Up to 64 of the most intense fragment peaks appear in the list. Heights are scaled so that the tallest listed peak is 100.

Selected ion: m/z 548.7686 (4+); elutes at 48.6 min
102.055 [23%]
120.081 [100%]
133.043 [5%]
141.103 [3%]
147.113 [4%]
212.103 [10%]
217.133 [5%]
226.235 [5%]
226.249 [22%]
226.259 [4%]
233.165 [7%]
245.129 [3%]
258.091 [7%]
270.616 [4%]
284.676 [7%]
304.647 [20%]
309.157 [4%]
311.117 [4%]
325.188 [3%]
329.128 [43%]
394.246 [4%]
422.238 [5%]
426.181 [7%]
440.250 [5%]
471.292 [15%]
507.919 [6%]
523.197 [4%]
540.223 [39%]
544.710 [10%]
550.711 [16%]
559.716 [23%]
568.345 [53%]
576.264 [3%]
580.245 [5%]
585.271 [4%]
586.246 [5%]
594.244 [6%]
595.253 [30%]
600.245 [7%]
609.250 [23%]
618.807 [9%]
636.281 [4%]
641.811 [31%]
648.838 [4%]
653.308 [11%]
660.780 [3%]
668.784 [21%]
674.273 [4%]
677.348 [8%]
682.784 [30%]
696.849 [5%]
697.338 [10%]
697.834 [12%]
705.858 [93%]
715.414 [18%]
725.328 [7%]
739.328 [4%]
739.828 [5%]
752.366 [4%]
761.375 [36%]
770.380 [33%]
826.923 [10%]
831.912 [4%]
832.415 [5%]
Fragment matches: none
Peptide: no confident match
Precursor neutral mass: 2191.045 Da

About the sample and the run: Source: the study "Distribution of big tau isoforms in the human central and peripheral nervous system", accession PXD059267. The sample material stems from Homo sapiens. Proteolytic enzyme: trypsin. Fragmentation: HCD; instrument: Orbitrap Exploris 480.